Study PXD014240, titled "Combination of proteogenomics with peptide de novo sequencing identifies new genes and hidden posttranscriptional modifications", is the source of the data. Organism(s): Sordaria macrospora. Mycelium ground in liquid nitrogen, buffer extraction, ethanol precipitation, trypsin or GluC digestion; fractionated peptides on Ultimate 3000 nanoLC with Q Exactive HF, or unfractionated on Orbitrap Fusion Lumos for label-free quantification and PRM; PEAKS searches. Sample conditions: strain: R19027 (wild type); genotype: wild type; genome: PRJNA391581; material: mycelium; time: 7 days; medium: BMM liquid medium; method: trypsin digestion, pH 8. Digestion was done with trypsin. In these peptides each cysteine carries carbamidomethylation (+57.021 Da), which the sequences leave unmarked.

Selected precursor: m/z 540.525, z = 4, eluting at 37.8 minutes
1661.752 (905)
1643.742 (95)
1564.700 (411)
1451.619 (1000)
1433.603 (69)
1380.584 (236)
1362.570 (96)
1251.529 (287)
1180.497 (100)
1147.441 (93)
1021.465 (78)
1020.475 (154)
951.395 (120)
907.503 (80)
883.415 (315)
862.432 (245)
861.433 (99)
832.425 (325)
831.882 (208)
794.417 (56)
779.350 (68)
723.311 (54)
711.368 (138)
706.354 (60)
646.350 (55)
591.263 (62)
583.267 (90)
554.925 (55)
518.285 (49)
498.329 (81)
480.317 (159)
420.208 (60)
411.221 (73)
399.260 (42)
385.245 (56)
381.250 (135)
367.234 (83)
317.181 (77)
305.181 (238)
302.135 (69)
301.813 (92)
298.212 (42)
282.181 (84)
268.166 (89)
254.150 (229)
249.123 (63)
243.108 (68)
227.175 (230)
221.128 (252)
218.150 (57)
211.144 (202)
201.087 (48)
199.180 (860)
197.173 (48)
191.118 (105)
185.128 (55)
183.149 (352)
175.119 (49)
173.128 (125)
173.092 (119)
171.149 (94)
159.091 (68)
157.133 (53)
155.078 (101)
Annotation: 218.150 y(2) | 305.181 y(3) | 420.208 y(4) | 583.267 y(5) | 711.368 y(6) | 883.415 y(8) | 1020.475 y(9) | 1180.497 y(10) | 1251.529 y(11) | 1380.584 y(12) | 1451.619 y(13) | 1564.700 y(14) | 1661.752 y(15) | 227.175 b(2) | 298.212 b(3) | 399.260 b(4) | 498.329 b(5) | 1362.570 y(12)-H2O | 1433.603 y(13)-H2O | 1643.742 y(15)-H2O | 381.250 b(4)-H2O | 480.317 b(5)-H2O | 861.433 b(16)-H2O++ | 199.180 a(2) | 157.133 IA-CO internal | 173.092 AT internal | 183.149 PL-CO internal | 185.128 IA internal | 201.087 AE internal | 211.144 PL internal | 282.181 PLA internal | 385.245 IATV internal | 411.221 PLAE internal
Candidate: LIATVPLAEACHGDKYDSAK (very strong, 99%)
Modifications: only the fixed ones; Elemental formula: C94H151N25O31S; Calculated monoisotopic mass: 2158.0729 Da; Share of listed intensity explained: 68%; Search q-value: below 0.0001; Protein match: FAD-binding PCMH-type domain-containing protein (SMACR_04478, A0A8S8ZZG7); Protein's organism: Sordaria macrospora